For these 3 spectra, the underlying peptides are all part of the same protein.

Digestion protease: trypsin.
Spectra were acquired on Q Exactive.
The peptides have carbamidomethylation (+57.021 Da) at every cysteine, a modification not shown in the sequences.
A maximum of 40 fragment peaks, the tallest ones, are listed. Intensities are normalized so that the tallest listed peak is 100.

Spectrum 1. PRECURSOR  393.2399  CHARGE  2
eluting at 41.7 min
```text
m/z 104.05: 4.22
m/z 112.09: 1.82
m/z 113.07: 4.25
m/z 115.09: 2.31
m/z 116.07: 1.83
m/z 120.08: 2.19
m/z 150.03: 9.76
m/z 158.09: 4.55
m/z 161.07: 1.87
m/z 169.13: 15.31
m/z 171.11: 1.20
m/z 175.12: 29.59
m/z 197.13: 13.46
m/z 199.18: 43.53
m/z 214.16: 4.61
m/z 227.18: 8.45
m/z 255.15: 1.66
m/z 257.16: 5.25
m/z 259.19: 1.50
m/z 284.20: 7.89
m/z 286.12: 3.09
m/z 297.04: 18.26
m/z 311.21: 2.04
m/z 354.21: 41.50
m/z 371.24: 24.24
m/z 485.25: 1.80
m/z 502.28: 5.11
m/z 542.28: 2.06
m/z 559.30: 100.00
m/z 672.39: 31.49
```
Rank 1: LLGMPVR [firm]
Peak identities: 559.30 y5, 199.18 a2, 354.21 y3-17, 672.39 y6, 175.12 y1, 371.24 y3, 169.13 internal PV-28, 197.13 internal PV, 227.18 b2, 284.20 b3, 257.16 y2-17, 502.28 y4, 158.09 y1-17, 104.05 imm. M, 286.12 internal GMP, 542.28 y5-17, 112.09 imm. R-17, 485.25 y4-17, 171.11 internal LG

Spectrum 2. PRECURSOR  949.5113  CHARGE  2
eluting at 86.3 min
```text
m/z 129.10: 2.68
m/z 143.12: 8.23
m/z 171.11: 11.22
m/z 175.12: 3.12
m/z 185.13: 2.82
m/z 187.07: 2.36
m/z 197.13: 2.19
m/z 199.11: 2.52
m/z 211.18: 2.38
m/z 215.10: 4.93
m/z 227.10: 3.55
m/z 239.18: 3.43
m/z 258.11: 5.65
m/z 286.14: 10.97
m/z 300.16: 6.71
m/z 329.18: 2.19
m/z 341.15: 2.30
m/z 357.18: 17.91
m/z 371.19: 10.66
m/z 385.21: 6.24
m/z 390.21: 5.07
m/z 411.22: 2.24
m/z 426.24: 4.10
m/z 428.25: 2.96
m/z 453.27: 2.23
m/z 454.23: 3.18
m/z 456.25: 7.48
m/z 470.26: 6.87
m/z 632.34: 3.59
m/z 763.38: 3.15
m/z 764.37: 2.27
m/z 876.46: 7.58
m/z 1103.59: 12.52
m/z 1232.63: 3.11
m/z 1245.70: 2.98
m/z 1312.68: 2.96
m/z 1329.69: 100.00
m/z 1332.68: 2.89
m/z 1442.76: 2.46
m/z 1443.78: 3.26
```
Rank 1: AVVDALPEGGILMLENTR [firm]
Peak identities: 1329.69 y12, 357.18 internal LEN, 1103.59 y10, 171.11 b2, 286.14 internal VDA, 143.12 a2, 876.46 y7, 456.25 b5, 300.16 internal DAL, 385.21 b4, 390.21 y3, 215.10 internal VD, 632.34 y5, 227.10 internal PE, 454.23 internal PEGGI, 763.38 y6, 175.12 y1, 1232.63 y11, 428.25 a5, 185.13 internal AL, 199.11 internal PE-28, 1442.76 y13, 187.07 internal DA, 341.15 internal PEGG, 411.22 internal ALPE

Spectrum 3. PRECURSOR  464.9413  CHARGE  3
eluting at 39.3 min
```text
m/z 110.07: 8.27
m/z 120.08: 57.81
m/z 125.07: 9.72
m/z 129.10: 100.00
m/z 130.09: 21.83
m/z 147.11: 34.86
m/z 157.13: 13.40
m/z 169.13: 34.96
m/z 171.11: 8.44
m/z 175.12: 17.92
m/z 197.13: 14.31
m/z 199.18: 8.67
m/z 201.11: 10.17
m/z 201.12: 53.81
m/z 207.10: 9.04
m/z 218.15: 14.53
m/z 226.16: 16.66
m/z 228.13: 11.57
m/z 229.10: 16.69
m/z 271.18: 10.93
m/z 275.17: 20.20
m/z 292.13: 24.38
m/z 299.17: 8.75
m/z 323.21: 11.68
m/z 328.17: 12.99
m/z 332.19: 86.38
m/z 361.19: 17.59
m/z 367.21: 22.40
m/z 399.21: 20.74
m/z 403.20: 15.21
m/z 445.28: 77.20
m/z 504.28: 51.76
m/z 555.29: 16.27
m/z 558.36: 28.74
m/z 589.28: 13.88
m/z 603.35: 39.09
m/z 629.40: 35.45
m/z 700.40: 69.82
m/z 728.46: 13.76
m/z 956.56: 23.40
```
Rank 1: NPPKPMVAIIGGAK [firm]
Peak identities: 129.10 y1-18, 332.19 y4, 445.28 y5, 201.12 y2-17, 629.40 y7, 147.11 y1, 558.36 y6, 292.13 b3-17, 956.56 y10, 130.09 y1-17, 399.21 internal PMVA, 275.17 y3, 229.10 internal PM, 226.16 internal PK, 218.15 y2, 728.46 y8, 328.17 internal PMV, 323.21 internal PPK, 228.13 internal IGG, 201.11 internal PM-28, 299.17 internal IGGA, 171.11 internal VA

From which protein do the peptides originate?
Phosphoglycerate kinase (pgk, A0AA87NM70, Treponema medium).

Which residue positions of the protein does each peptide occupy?
LLGMPVR (103-109), AVVDALPEGGILMLENTR (119-136), NPPKPMVAIIGGAK (207-220).

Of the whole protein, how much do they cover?
Coverage = 39/418 residues = 9%.